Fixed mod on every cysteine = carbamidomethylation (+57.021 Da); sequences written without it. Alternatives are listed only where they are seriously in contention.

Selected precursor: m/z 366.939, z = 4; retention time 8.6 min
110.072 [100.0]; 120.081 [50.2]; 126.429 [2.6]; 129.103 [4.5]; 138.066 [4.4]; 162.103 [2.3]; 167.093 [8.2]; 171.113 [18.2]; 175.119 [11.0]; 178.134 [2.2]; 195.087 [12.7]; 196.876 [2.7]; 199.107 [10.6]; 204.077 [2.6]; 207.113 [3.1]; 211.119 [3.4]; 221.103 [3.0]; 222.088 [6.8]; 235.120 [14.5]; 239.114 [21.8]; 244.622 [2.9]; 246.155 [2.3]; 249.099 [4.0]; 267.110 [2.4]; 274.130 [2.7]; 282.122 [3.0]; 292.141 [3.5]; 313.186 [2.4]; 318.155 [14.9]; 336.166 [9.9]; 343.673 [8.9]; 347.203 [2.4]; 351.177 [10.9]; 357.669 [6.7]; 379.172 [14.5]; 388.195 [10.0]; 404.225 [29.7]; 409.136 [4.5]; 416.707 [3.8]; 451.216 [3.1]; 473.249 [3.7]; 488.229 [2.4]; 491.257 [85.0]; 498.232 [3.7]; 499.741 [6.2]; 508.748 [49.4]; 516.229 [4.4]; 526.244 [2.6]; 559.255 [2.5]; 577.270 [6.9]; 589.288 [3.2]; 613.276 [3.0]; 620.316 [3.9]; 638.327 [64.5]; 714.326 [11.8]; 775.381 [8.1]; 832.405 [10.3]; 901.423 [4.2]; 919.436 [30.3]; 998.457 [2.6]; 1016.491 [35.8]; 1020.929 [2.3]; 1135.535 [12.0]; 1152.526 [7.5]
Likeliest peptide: LPTHPSGHFSGTAR, secure
PTMs: none
Elemental formula: C64H97N21O19
Calculated mass: 1463.7270 Da
Intensity explained: 84%
Protein's organism: Sordaria macrospora
Residues whose order the peaks leave open: P2-H4
What each peak is: 110.072 immonium H | 120.081 immonium F | 167.093 int GH-CO | 171.113 int PT-CO | 175.119 y1 | 195.087 int GH | 199.107 int PT | 211.119 int TH-CO | 221.103 int TH-H2O | 235.120 int HP | 239.114 int TH | 246.155 y2 | 318.155 int PTH-H2O | 336.166 int PTH | 347.203 y3 | 379.172 int HPSG | 388.195 y7 2+ | 404.225 y4 | 416.707 y8 2+ | 451.216 y13 3+ | 473.249 y5-H2O | 491.257 y5 | 499.741 y10-H2O 2+ | 508.748 y10 2+ | 526.244 int PSGHF | 577.270 int PTHPSG | 613.276 int PSGHFS | 620.316 y6-H2O | 638.327 y6 | 775.381 y7 | 832.405 y8 | 901.423 y9-H2O | 919.436 y9 | 1016.491 y10 | 1135.535 y11-H2O

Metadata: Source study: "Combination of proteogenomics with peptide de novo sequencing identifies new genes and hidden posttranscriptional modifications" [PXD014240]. organism=Sordaria macrospora. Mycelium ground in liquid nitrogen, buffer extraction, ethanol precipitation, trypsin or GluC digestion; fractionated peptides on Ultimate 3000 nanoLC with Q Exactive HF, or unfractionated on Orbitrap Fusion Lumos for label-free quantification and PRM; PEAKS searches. The sample: strain: R19027 (wild type); genotype: wild type; genome: PRJNA391581; material: mycelium; time: 7 days; medium: BMM liquid medium; method: trypsin digestion, pH 8. For digestion, trypsin was used.